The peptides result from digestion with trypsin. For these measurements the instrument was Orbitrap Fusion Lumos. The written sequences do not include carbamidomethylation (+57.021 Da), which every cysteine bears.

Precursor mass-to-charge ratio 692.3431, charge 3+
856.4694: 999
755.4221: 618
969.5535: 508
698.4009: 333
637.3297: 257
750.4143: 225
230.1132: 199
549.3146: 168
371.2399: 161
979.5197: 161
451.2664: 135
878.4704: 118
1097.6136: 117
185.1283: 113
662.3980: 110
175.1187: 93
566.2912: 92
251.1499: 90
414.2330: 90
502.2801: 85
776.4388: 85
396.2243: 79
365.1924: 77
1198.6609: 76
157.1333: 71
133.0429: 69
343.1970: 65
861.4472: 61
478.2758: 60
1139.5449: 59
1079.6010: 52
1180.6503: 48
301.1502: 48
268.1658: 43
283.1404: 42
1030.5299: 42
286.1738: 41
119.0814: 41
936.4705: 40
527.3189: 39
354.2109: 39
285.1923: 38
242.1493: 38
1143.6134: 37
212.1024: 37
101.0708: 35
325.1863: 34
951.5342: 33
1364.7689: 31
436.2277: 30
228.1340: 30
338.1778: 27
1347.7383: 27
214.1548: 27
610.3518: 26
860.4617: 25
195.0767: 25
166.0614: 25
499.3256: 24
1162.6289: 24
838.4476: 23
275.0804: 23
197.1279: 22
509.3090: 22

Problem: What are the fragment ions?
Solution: 175.1187 y(1) | 338.1778 y(2) | 451.2664 y(3) | 566.2912 y(4) | 637.3297 y(5) | 750.4143 y(6) | 878.4704 y(7) | 979.5197 y(8) | 1139.5449 y(9) | 251.1499 b(2) | 365.1924 b(3) | 478.2758 b(4) | 549.3146 b(5) | 662.3980 b(6) | 776.4388 b(7) | 936.4705 b(8) | 860.4617 y(7)-H2O | 861.4472 y(7)-NH3 | 325.1863 internal TQL-H2O | 343.1970 internal TQL | 414.2330 internal TQLA | 436.2277 internal HNLA | 101.0708 Q immonium | 133.0429 C(cam) immonium

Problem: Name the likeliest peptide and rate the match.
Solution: IHNLALNCCTQLADLYR, probability 99%

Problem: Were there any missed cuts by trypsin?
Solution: Missed sites: 0.

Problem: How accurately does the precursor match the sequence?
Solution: Calculation gives m/z 692.3435, hence an error of -0.6 ppm.